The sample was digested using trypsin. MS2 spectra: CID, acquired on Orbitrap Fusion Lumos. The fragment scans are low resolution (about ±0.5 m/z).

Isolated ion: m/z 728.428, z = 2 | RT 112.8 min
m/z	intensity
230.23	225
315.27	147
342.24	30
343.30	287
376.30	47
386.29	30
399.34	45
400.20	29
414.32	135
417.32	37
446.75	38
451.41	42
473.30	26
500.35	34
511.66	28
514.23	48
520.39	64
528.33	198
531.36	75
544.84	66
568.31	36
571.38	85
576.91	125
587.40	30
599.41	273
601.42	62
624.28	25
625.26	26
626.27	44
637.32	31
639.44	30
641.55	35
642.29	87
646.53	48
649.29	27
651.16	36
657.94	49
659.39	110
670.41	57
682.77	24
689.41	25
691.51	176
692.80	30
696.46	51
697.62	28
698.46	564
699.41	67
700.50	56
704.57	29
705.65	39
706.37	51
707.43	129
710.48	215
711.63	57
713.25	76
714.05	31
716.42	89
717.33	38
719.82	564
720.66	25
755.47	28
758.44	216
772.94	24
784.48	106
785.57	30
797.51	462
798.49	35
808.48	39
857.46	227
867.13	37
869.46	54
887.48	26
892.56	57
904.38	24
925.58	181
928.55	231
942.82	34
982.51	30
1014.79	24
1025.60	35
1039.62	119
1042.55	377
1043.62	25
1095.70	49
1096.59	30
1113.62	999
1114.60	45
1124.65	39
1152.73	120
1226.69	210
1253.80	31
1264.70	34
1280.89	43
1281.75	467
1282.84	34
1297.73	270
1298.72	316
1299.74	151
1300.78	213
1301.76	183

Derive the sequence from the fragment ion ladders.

The precursor has m/z 728.428 and charge 2+, which gives a neutral mass of 1454.841 Da.

y series from the C-terminal end, starting value H2O + H+ (19.018):
y? 417.32: +398.30 = a gap, not read here
y? 531.36: +114.04 = N
y? 659.39: +128.03 = Q
y? 758.44: +99.05 = V
y? 857.46: +99.02 = V
y? 928.55: +71.09 = A
y? 1042.55: +114.00 = N
y? 1113.62: +71.07 = A
From the last y ion to the intact peptide (MH+): 342.23 = L/I with the terminal +229.16

b ladder as read from the N-terminus, with a proton (1.007) as the base:
b1 343.30: +342.29 = L/I with the terminal +229.16
b2 414.32: +71.02 = A
b3 528.33: +114.01 = N
b4 599.41: +71.08 = A
b5 698.46: +99.05 = V
b6 797.51: +99.05 = V
b7 925.58: +128.07 = Q
b8 1039.62: +114.04 = N
b9 1152.73: +113.11 = L/I
b10 1281.75: +129.02 = E
MH+ less water exceeds the last b ion by 156.09, corresponding to R

The matched peptide is (tmt)-IANAVVQNLER, calculated mass 1454.841 Da. The ladders do not distinguish L from I.

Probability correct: 0.99
Explained peaks:
| m/z | ion |
|---|---|
| 315.27 | a1 |
| 343.30 | b1 |
| 386.29 | a2 |
| 414.32 | b2 |
| 417.32 | y3 |
| 500.35 | a3 |
| 514.23 | y4-NH3 |
| 528.33 | b3 |
| 531.36 | y4 |
| 571.38 | a4 |
| 599.41 | b4 |
| 642.29 | y5-NH3 |
| 659.39 | y5 |
| 670.41 | a5 |
| 698.46 | b5 |
| 699.41 | b5 isotope |
| 719.82 | precursor-H2O++ |
| 758.44 | y6 |
| 797.51 | b6 |
| 798.49 | b6 isotope |
| 857.46 | y7 |
| 925.58 | b7 |
| 928.55 | y8 |
| 1025.60 | y9-NH3 |
| 1039.62 | b8 |
| 1042.55 | y9 |
| 1043.62 | y9 isotope |
| 1095.70 | y10-H2O |
| 1113.62 | y10 |
| 1114.60 | y10 isotope |
| 1152.73 | b9 |
| 1253.80 | a10 |
| 1264.70 | b10-NH3 |
| 1281.75 | b10 |
| 1282.84 | b10 isotope |